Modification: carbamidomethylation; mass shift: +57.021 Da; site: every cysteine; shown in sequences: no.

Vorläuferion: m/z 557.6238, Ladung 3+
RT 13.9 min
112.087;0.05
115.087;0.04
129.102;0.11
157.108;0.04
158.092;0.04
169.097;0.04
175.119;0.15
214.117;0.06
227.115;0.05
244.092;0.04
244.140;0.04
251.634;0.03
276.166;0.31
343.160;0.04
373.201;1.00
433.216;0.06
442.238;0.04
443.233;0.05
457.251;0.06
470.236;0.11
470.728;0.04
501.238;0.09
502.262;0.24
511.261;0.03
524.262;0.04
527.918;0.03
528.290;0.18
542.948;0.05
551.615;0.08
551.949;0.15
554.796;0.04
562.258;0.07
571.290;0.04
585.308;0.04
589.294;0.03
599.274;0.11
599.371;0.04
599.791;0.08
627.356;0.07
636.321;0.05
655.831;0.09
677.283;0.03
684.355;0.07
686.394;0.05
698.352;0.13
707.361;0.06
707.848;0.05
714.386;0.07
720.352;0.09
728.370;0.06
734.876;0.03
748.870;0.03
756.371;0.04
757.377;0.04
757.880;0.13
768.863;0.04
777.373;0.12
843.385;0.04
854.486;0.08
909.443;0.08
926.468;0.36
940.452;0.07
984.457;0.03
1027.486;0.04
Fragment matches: y_6^2+ 373.201; b_10 926.468; y_2 276.166; y_4 502.262; b_6 528.290; precursor-NH3^3+ 551.949; y_1 175.119; y_15^2+ 757.880; b_14^2+ 698.352; y_8-H2O^2+ 470.236; b_10-NH3 909.443; precursor-H2O^3+ 551.615; y_8-NH3 940.452; b_7 627.356; b_8 714.386; y_6-NH3 728.370; b_5 457.251; y_14^2+ 707.361; imm. R-NH3 112.087; a_8 686.394; y_12^2+ 636.321; b_12^2+ 585.308; y_8-NH3^2+ 470.728; y_1-NH3 158.092; y_9-NH3 1027.486; y_1-H2O 157.108; internal SR 244.140; y_4^2+ 251.634; b_6-NH3 511.261; b_15^2+ 748.870
Possible identities: {"RTAAGAVSPDSRPETR": "99%"}
Modified residues: none | Elemental formula: C67H115N25O25 | Calculated mass: 1669.8496 Da | Error: -0.0 ppm | Neutral mass: 1669.850 Da | Order not shown by the fragments: P9-D10, S11-R12, P13-E14

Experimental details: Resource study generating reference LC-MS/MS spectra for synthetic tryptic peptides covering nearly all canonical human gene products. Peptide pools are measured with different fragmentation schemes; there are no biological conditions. Sample conditions: run type: standard. Ions fragmented via HCD. The sample consists of synthetic peptides.